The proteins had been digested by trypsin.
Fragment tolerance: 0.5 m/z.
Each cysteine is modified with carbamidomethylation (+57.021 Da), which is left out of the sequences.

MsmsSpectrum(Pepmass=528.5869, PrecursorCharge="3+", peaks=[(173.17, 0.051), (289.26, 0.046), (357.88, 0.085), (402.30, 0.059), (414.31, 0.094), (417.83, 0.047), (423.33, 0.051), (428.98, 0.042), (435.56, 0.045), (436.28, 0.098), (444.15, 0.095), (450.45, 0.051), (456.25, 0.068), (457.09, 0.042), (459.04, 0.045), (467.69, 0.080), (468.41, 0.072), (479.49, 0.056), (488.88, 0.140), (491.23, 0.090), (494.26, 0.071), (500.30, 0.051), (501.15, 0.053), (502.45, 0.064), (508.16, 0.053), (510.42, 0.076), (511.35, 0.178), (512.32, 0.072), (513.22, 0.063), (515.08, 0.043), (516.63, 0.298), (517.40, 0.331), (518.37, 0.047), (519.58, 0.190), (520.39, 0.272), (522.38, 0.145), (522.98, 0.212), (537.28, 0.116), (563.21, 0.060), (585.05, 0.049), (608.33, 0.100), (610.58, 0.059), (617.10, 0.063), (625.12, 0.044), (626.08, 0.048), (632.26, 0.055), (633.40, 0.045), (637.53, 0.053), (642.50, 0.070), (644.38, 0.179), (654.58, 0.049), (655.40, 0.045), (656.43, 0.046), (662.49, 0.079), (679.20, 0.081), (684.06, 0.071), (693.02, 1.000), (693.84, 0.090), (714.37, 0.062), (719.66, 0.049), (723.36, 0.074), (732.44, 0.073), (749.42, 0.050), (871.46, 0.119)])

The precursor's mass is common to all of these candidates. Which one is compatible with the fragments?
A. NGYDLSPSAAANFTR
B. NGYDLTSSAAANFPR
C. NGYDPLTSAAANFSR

A, namely NGYDLSPSAAANFTR.

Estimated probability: 99%
Fragment annotation:
y3: 423.33
b9-H2O++: 444.15
b10++: 488.88
y10++: 511.35
y4-NH3: 520.39
precursor-H2O+++: 522.98
y4: 537.28
b5: 563.21
y5: 608.33
b6-H2O: 632.26
y6: 679.20